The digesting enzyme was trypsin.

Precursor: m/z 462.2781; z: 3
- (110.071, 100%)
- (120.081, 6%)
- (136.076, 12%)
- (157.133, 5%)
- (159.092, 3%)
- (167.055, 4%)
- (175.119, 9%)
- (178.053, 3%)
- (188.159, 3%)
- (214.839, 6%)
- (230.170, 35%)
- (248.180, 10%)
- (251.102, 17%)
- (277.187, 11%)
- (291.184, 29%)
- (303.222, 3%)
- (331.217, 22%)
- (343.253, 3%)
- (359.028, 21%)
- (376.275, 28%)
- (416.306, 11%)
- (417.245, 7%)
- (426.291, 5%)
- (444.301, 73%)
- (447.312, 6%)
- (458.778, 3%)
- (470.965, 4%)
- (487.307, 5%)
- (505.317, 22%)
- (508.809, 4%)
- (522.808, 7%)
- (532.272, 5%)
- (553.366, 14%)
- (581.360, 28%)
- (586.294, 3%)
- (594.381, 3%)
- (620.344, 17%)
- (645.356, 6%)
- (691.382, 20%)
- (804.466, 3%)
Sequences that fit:
#1 (+229.16)-TLHLADEK(+229.16) (confidence 0.99)
Monoisotopic mass: 1383.8128 Da
Share of listed intensity explained: 72%
Cleavages seen: 7 of 7
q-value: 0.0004
Measured neutral mass: 1383.812 Da
Residues the ladder does not order: none
Labelled peaks:
- (110.071, 100%) = immonium H
- (120.081, 6%) = n/a
- (136.076, 12%) = n/a
- (157.133, 5%) = n/a
- (159.092, 3%) = n/a
- (167.055, 4%) = n/a
- (175.119, 9%) = n/a
- (178.053, 3%) = n/a
- (188.159, 3%) = n/a
- (214.839, 6%) = n/a
- (230.170, 35%) = tag ion
- (248.180, 10%) = n/a
- (251.102, 17%) = n/a
- (277.187, 11%) = n/a
- (291.184, 29%) = b3²⁺
- (303.222, 3%) = a1
- (331.217, 22%) = b1
- (343.253, 3%) = n/a
- (359.028, 21%) = n/a
- (376.275, 28%) = y1
- (416.306, 11%) = a2
- (417.245, 7%) = n/a
- (426.291, 5%) = b2-H2O
- (444.301, 73%) = b2
- (447.312, 6%) = n/a
- (458.778, 3%) = n/a
- (470.965, 4%) = n/a
- (487.307, 5%) = y2-H2O
- (505.317, 22%) = y2
- (508.809, 4%) = n/a
- (522.808, 7%) = n/a
- (532.272, 5%) = n/a
- (553.366, 14%) = a3
- (581.360, 28%) = b3
- (586.294, 3%) = n/a
- (594.381, 3%) = n/a
- (620.344, 17%) = y3
- (645.356, 6%) = n/a
- (691.382, 20%) = y4
- (804.466, 3%) = y5